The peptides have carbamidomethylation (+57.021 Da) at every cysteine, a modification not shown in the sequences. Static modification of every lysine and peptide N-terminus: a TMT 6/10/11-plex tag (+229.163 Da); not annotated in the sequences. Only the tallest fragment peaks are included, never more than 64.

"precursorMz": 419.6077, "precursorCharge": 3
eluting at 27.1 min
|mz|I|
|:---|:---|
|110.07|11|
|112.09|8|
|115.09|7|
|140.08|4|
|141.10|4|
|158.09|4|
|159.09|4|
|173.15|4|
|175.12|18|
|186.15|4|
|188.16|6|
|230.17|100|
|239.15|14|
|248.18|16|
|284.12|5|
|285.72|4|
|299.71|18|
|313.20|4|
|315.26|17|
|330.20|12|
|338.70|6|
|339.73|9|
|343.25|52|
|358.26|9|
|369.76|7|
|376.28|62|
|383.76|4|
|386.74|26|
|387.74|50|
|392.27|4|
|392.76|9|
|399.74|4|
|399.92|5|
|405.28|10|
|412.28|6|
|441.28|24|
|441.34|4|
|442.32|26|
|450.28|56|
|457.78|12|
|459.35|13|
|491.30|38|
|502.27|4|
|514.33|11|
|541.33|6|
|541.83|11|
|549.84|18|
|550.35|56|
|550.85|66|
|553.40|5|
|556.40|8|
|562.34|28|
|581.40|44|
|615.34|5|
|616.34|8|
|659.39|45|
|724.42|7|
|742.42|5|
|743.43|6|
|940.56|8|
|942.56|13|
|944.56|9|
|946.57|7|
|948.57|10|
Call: IVRPADK
P(correct): 99%
Precursor mass error: -0.4 ppm; Neutral mass: 1255.801 Da
Fragment annotation: immonium R-NH3 112.09, cleaved tag 230.17, internal PAD 284.12, b_3++ 299.71, a_1 315.26, y_4++ 330.20, b_4-NH3++ 339.73, b_1 343.25, y_1-H2O 358.26, y_1 376.28, b_5++ 383.76, y_5-NH3++ 399.74, b_6++ 441.28, b_2 442.32, y_6++ 457.78, y_2 491.30, y_3 562.34, b_3-NH3 581.40, y_4 659.39

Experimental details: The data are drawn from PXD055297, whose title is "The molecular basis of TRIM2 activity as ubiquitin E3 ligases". Organisms in this study: Homo sapiens and Mus musculus. Experimental condition: method: TMT isobaric labelling, high pH reversed-phase fractionation, nanoLC-MS/MS DDA; fraction: fraction 3. Proteolysis: trypsin. Frag. method: HCD.